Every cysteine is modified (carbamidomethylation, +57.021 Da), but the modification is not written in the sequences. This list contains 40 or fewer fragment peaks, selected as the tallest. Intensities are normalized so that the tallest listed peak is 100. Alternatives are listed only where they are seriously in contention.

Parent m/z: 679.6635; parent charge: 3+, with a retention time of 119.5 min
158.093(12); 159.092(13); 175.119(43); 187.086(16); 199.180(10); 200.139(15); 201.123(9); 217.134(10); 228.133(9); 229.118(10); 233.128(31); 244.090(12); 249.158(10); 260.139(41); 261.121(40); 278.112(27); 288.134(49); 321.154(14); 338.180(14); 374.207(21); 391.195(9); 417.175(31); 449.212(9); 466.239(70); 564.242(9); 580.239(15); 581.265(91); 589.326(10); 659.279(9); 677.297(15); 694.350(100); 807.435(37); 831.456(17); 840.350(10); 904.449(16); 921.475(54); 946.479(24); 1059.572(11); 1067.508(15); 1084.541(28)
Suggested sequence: TWEYPYLYNLIDQYR
Assignment confidence: high, 99%
Modified residues: none; Chemical formula: C98H133N21O27; Precursor mass error: +0.3 ppm; Matched intensity: 89%; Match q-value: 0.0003; Order taken from the database: T1-W2
Matched peaks:
- 158.093: y1-NH3+
- 159.092: immonium W
- 175.119: y1+
- 200.139: NL-CO internal
- 201.123: ID-CO internal
- 228.133: NL internal
- 229.118: ID internal
- 233.128: YP-CO internal
- 244.090: DQ internal
- 260.139: a2+
- 261.121: YP internal
- 278.112: YN internal
- 288.134: b2+
- 321.154: y2-NH3+
- 338.180: y2+
- 374.207: PYL internal
- 391.195: LYN internal
- 417.175: b3+
- 449.212: y3-NH3+
- 466.239: y3+
- 564.242: y4-NH3+
- 580.239: b4+
- 581.265: y4+
- 659.279: b5-H2O+
- 677.297: b5+
- 694.350: y5+
- 807.435: y6+
- 840.350: b6+
- 904.449: y7-NH3+
- 921.475: y7+
- 1067.508: y8-NH3+
- 1084.541: y8+

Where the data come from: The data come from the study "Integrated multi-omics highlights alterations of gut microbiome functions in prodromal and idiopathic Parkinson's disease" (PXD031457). Digested with trypsin. The mass spectrometer was Q Exactive HF.